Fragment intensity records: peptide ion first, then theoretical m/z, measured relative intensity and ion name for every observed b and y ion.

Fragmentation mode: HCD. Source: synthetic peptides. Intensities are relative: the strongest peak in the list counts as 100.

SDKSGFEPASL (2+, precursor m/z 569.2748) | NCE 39
• 132.102, 71 <y1>
• 203.066, 8 <b2>
• 219.134, 100 <y2>
• 290.171, 6 <y3>
• 311.645, 1 <b6^2>
• 331.161, 11 <b3>
• 376.167, 6 <b7^2>
• 387.224, 27 <y4>
• 418.193, 11 <b4>
• 424.693, 5 <b8^2>
• 460.211, 4 <b9^2>
• 475.215, 7 <b5>
• 622.283, 19 <b6>
• 751.326, 43 <b7>
• 848.378, 1 <b8>
• 919.416, 5 <b9>
• 935.483, 1 <y9>
• 1006.448, 1 <b10>

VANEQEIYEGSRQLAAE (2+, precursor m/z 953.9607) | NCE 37
• 148.060, 12 <y1>
• 171.113, 20 <b2>
• 219.098, 11 <y2>
• 285.156, 22 <b3>
• 290.135, 1 <y3>
• 414.198, 19 <b4>
• 542.257, 2 <b5>
• 671.299, 8 <b6>
• 687.378, 9 <y6>
• 774.410, 10 <y7>
• 784.384, 2 <b7>
• 831.432, 69 <y8>
• 960.474, 43 <y9>
• 1123.538, 100 <y10>
• 1236.622, 49 <y11>
• 1365.664, 34 <y12>
• 1376.644, 2 <b12>
• 1493.723, 12 <y13>
• 1622.766, 2 <y14>

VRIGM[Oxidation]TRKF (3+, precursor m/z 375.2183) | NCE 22
• 166.086, 43 <y1>
• 256.177, 11 <b2>
• 294.181, 8 <y2>
• 349.686, 6 <y5^2>
• 378.197, 7 <y6^2>
• 415.737, 16 <b7^2>
• 426.282, 23 <b4>
• 434.739, 19 <y7^2>
• 450.282, 8 <y3>
• 479.784, 100 <b8^2>
• 512.790, 19 <y8^2>
• 551.330, 19 <y4>

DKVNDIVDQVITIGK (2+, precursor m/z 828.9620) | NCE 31
• 147.113, 18 <y1>
• 204.134, 100 <y2>
• 244.129, 69 <b2>
• 317.218, 48 <y3>
• 343.198, 60 <b3>
• 418.266, 92 <y4>
• 450.227, 3 <b8^2>
• 457.241, 22 <b4>
• 514.256, 8 <b9^2>
• 531.350, 42 <y5>
• 563.791, 8 <b10^2>
• 572.267, 37 <b5>
• 620.333, 3 <b11^2>
• 630.419, 16 <y6>
• 670.856, 8 <b12^2>
• 685.352, 33 <b6>
• 727.398, 2 <b13^2>
• 758.477, 21 <y7>
• 771.448, 7 <y14^2>
• 873.504, 45 <y8>
• 899.447, 18 <b8>
• 972.572, 68 <y9>
• 1027.505, 25 <b9>
• 1085.656, 28 <y10>
• 1126.574, 32 <b10>
• 1200.683, 22 <y11>
• 1239.658, 12 <b11>
• 1314.726, 54 <y12>
• 1340.706, 8 <b12>
• 1413.795, 22 <y13>
• 1453.790, 3 <b13>

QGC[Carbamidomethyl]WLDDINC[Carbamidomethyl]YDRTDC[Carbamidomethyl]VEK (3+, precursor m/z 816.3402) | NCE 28
• 147.113, 6 <y1>
• 186.087, 9 <b2>
• 276.155, 8 <y2>
• 346.118, 14 <b3>
• 375.224, 2 <y3>
• 454.219, 3 <y7^2>
• 532.197, 2 <b4>
• 535.254, 11 <y4>
• 645.281, 1 <b5>
• 673.279, 4 <y10^2>
• 730.301, 15 <y11^2>
• 786.843, 20 <y12^2>
• 844.356, 26 <y13^2>
• 901.870, 100 <y14^2>
• 907.430, 4 <y7>
• 958.412, 74 <y15^2>
• 1051.451, 33 <y16^2>
• 1131.467, 12 <y17^2>
• 1159.977, 9 <y18^2>
• 1459.594, 2 <y11>

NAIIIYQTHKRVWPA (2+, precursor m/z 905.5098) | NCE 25
• 186.087, 9 <b2>
• 187.108, 13 <y2>
• 299.171, 37 <b3>
• 373.187, 9 <y3>
• 412.255, 28 <b4>
• 525.340, 7 <b5>
• 628.357, 12 <y5>
• 643.344, 7 <y10^2>
• 669.886, 6 <b11^2>
• 699.886, 8 <y11^2>
• 756.428, 20 <y12^2>
• 812.460, 83 <b13^2>
• 812.970, 100 <y13^2>
• 860.986, 10 <b14^2>
• 893.510, 8 <y7>
• 994.558, 13 <y8>
• 1122.617, 7 <y9>
• 1182.663, 6 <b10>
• 1285.680, 23 <y10>
• 1398.764, 14 <y11>
• 1437.833, 4 <b12>
• 1511.848, 8 <y12>
• 1623.912, 5 <b13>

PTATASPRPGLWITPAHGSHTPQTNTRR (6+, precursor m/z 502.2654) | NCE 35
• 175.119, 31 <y1>
• 199.108, 31 <b2>
• 270.145, 12 <b3>
• 291.495, 3 <y7^3>
• 371.193, 7 <b4>
• 388.212, 3 <y6^2>
• 436.738, 41 <y7^2>
• 442.230, 6 <b5>
• 464.568, 100 <y12^3>
• 468.749, 12 <b10^2>
• 487.262, 12 <y8^2>
• 488.247, 35 <y13^3>
• 520.598, 71 <y14^3>
• 525.291, 45 <b11^2>
• 529.262, 6 <b6>
• 554.280, 29 <y15^3>
• 555.792, 10 <y9^2>
• 599.308, 16 <y10^2>
• 618.330, 29 <b12^2>
• 626.314, 3 <b7>
• 627.819, 85 <y11^2>
• 696.348, 34 <y12^2>
• 731.867, 17 <y13^2>
• 775.417, 4 <y6>
• 780.393, 19 <y14^2>
• 827.439, 4 <y22^3>
• 872.470, 5 <y7>
• 1049.574, 15 <b11>
• 1235.653, 5 <b12>

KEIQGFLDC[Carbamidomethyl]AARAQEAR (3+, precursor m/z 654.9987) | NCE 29
• 175.119, 46 <y1>
• 246.156, 20 <y2>
• 258.145, 9 <b2>
• 371.229, 16 <b3>
• 516.754, 54 <y9^2>
• 574.267, 10 <y10^2>
• 630.809, 13 <y11^2>
• 695.351, 9 <b12^2>
• 704.344, 15 <y12^2>
• 732.854, 82 <y13^2>
• 794.899, 5 <b14^2>
• 796.884, 63 <y14^2>
• 853.426, 100 <y15^2>
• 859.420, 11 <b15^2>
• 917.947, 78 <y16^2>

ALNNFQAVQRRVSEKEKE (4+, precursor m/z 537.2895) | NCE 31
• 148.060, 2 <y1>
• 185.128, 8 <b2>
• 276.155, 3 <y2>
• 299.171, 1 <b3>
• 405.198, 1 <y3>
• 413.214, 1 <b4>
• 463.260, 1 <y11^3>
• 486.939, 1 <y12^3>
• 529.625, 4 <y13^3>
• 533.293, 2 <y4>
• 560.283, 1 <b5>
• 578.648, 7 <y14^3>
• 616.662, 16 <y15^3>
• 624.334, 1 <b16^3>
• 654.677, 100 <y16^3>
• 662.336, 1 <y5>
• 692.371, 7 <y17^3>
• 729.905, 1 <y12^2>
• 793.934, 1 <y13^2>
• 867.468, 1 <y14^2>
• 924.490, 1 <y15^2>
• 981.511, 1 <y16^2>

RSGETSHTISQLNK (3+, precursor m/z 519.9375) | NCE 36
• 147.113, 48 <y1>
• 261.156, 47 <y2>
• 374.240, 19 <y3>
• 378.175, 49 <b7^2>
• 428.699, 100 <b8^2>
• 430.204, 17 <b4>
• 470.764, 3 <y8^2>
• 485.241, 25 <b9^2>
• 528.757, 38 <b10^2>
• 531.252, 17 <b5>
• 589.330, 27 <y5>
• 592.786, 32 <b11^2>
• 618.284, 91 <b6>
• 649.328, 4 <b12^2>
• 702.414, 25 <y6>
• 706.350, 3 <b13^2>
• 755.343, 22 <b7>
• 803.462, 26 <y7>
• 856.391, 11 <b8>
• 969.475, 7 <b9>
• 1056.507, 2 <b10>

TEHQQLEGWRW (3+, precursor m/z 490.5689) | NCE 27
• 205.097, 5 <y1>
• 231.098, 2 <b2>
• 248.611, 2 <b4^2>
• 302.653, 3 <y4^2>
• 312.640, 16 <b5^2>
• 361.198, 8 <y2>
• 367.174, 1 <y5^2>
• 368.156, 6 <b3>
• 369.182, 6 <b6^2>
• 423.716, 2 <y6^2>
• 433.704, 3 <b7^2>
• 496.215, 10 <b4>
• 547.278, 12 <y3>
• 604.299, 100 <y4>
• 620.305, 4 <y9^2>
• 624.274, 54 <b5>
• 633.305, 1 <b10^2>
• 684.826, 2 <y10^2>
• 733.342, 74 <y5>
• 737.358, 17 <b6>
• 846.426, 11 <y6>
• 866.400, 2 <b7>
• 923.422, 1 <b8>
• 974.484, 1 <y7>
• 1102.543, 1 <y8>